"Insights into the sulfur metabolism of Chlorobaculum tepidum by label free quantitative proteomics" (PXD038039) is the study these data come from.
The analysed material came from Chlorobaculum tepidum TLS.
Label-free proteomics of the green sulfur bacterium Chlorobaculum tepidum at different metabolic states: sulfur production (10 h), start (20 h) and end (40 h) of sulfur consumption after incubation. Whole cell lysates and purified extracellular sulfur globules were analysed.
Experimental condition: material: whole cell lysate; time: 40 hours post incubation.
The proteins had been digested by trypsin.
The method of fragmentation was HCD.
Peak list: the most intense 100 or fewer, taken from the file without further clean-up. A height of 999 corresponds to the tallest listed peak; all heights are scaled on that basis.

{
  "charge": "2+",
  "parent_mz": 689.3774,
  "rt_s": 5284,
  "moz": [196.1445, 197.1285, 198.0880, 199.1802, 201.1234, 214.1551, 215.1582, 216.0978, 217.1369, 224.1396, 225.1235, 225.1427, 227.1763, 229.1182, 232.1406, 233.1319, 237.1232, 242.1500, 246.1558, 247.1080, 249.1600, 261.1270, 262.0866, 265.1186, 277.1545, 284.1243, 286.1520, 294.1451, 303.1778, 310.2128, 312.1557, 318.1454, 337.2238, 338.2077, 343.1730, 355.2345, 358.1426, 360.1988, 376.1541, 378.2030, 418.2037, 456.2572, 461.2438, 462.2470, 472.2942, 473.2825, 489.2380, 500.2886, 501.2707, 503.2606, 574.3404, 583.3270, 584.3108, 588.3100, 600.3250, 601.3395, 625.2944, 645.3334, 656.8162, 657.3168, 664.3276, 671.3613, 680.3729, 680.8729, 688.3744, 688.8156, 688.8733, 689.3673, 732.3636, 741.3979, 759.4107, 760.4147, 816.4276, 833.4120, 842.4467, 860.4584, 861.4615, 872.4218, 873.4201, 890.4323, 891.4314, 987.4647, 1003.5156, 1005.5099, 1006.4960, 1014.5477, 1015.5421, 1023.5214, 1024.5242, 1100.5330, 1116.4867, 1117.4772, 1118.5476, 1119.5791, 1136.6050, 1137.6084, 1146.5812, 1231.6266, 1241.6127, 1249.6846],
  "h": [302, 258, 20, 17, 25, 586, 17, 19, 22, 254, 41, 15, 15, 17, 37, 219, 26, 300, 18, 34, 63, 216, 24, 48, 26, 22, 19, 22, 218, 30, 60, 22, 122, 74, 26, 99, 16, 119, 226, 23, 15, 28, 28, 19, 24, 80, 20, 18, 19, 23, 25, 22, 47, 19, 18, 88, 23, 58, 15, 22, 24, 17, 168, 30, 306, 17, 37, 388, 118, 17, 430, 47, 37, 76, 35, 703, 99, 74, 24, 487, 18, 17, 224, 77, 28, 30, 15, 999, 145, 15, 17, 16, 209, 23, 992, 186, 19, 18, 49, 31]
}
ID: QIIYTASQIGGAR - firm
Elemental formula: C60H100N18O19
Theoretical neutral mass: 1376.7412 Da
Explained intensity: 62%
Bonds covered: 10 of 12
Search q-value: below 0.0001
Organism: Chlorobaculum tepidum
Residues whose order the peaks leave open: A6-S7, A12-R13
Assigned peaks:
SQ-H2O internal: 198.0880
II-CO internal: 199.1802
a2: 214.1551
a2 isotope: 215.1582
SQ internal: 216.0978
b2-H2O: 224.1396
b2-NH3: 225.1235
b2-H2O isotope: 225.1427
II internal: 227.1763
YT-CO internal: 237.1232
b2: 242.1500
y2: 246.1558
YT-H2O internal: 247.1080
IY-CO internal: 249.1600
YT internal: 265.1186
IY internal: 277.1545
y3-NH3: 286.1520
y3: 303.1778
b3-H2O: 337.2238
b3-NH3: 338.2077
y4-NH3: 343.1730
b3: 355.2345
y4: 360.1988
IYT internal: 378.2030
y5-NH3: 456.2572
y5: 473.2825
b4-H2O: 500.2886
b4-NH3: 501.2707
y10-H2O 2+: 503.2606
y6-NH3: 584.3108
y6: 601.3395
precursor-H2O 2+: 680.3729
precursor-H2O 2+ isotope: 680.8729
y8-H2O: 741.3979
y8: 759.4107
y8 isotope: 760.4147
y9-H2O: 842.4467
y9: 860.4584
y9 isotope: 861.4615
y10-H2O: 1005.5099
y10-NH3: 1006.4960
y10: 1023.5214
y10 isotope: 1024.5242
y11-NH3: 1119.5791
y11: 1136.6050
y11 isotope: 1137.6084
y12: 1249.6846
Probably co-isolated: M(ox)LDIGTSGGLDGAR [z=2] - b2 261.1270, b3 376.1541, y4 418.2037, b4 489.2380, y6 588.3100, y7 645.3334, y8 732.3636, y9 833.4120, y10 890.4323, y11 1003.5156, y12 1118.5476, y13 1231.6266